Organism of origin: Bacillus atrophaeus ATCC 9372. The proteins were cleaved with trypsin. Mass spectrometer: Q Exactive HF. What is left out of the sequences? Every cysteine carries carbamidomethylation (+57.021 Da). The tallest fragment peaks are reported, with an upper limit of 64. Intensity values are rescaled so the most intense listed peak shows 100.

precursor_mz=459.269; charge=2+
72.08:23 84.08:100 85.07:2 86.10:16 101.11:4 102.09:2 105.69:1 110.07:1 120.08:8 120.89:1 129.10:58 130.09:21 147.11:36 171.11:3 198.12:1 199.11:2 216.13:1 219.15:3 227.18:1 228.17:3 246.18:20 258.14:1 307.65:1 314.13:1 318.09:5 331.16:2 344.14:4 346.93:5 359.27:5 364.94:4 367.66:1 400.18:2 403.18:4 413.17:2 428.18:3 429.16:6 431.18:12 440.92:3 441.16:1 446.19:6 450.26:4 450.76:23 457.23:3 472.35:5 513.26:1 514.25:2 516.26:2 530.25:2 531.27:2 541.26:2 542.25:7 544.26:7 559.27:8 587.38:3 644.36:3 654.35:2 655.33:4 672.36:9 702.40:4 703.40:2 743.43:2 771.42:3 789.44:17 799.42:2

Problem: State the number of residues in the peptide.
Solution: It has 8 residues.

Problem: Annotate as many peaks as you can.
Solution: 147.11 [y_1] | 246.18 [y_2] | 359.27 [y_3] | 472.35 [y_4] | 587.38 [y_5] | 702.40 [y_6] | 789.44 [y_7] | 216.13 [b_2] | 331.16 [b_3] | 446.19 [b_4] | 559.27 [b_5] | 672.36 [b_6] | 771.42 [b_7] | 129.10 [y_1-H2O] | 130.09 [y_1-NH3] | 228.17 [y_2-H2O] | 198.12 [b_2-H2O] | 199.11 [b_2-NH3] | 314.13 [b_3-NH3] | 428.18 [b_4-H2O] | 429.16 [b_4-NH3] | 541.26 [b_5-H2O] | 542.25 [b_5-NH3] | 654.35 [b_6-H2O] | 655.33 [b_6-NH3] | 101.11 [a_1] | 531.27 [a_5] | 644.36 [a_6] | 743.43 [a_7] | 450.26 [prec-H2O++] | 450.76 [prec-NH3++] | 227.18 [int(II)] | 318.09 [int(SDD)] | 344.14 [int(DDI)] | 431.18 [int(SDDI)] | 457.23 [int(DDII)] | 72.08 [immonium V] | 84.08 [immonium K-NH3] | 86.10 [immonium L/I]

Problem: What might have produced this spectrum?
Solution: KSDDIIVK - 99%

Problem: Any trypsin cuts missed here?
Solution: Yes; the enzyme missed 1, after K1.

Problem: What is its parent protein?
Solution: Probable NAD alcohol dehydrogenase (BATR1942_01965, A0ABN3Z5W8), residues 24 to 31.

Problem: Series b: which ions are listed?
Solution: b2, b3, b4, b5, b6 and b7.

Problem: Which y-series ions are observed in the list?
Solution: y1, y2, y3, y4, y5, y6 and y7.